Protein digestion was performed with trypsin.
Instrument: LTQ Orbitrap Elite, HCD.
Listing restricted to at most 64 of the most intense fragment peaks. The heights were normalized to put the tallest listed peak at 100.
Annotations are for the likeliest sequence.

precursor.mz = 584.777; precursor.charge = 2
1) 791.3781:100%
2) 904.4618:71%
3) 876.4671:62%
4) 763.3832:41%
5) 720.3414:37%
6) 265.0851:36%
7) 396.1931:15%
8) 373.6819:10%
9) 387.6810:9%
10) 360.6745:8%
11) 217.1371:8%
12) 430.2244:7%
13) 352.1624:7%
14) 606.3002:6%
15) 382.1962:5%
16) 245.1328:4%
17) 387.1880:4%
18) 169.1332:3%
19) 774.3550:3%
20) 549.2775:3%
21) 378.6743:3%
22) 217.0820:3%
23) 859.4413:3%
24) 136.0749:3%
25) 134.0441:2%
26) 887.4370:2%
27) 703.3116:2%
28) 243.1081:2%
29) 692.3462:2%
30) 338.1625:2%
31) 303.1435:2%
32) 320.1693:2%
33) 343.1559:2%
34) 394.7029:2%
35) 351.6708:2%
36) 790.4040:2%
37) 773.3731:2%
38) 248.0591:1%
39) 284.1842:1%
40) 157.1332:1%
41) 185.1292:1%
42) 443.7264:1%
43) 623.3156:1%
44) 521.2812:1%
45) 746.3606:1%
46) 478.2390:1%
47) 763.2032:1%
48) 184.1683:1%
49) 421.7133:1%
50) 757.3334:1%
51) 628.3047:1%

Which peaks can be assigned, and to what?
134.0441: y1+ +D, 265.0851: y2+ +M, 320.1693: b2+ +YR, 478.2390: b4+ +GT, 549.2775: b5+ +A, 606.3002: b6+ +G, 720.3414: b7+ +N, 360.6745: b7++, 791.3781: b8+ +A, 396.1931: b8++, 904.4618: b9+ +L, 303.1435: b2-NH3+, 703.3116: b7-NH3+, 351.6708: b7-H2O++, 352.1624: b7-NH3++, 773.3731: b8-H2O+, 774.3550: b8-NH3+, 387.1880: b8-H2O++, 387.6810: b8-NH3++, 887.4370: b9-NH3+, 443.7264: b9-H2O++, 521.2812: a5+, 692.3462: a7+, 763.3832: a8+, 876.4671: a9+, 157.1332: int. AL-CO, 185.1292: int. AL, 217.1371: int. LM-CO, 243.1081: int. AGN, 245.1328: int. LM, 136.0749: immonium Y

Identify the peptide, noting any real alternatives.
YRGTAGNALMD
Certainty: very high
Lower-ranked matches: none

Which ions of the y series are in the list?
y1 and y2.

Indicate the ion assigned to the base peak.
m/z: 791.3781 | Ion: b8+ | Description: the first 8 residues (YRGTAGNA), charge 1+

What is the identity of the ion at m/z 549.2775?
mz=549.2775; ion=b5+; description=the first 5 residues (YRGTA), charge 1+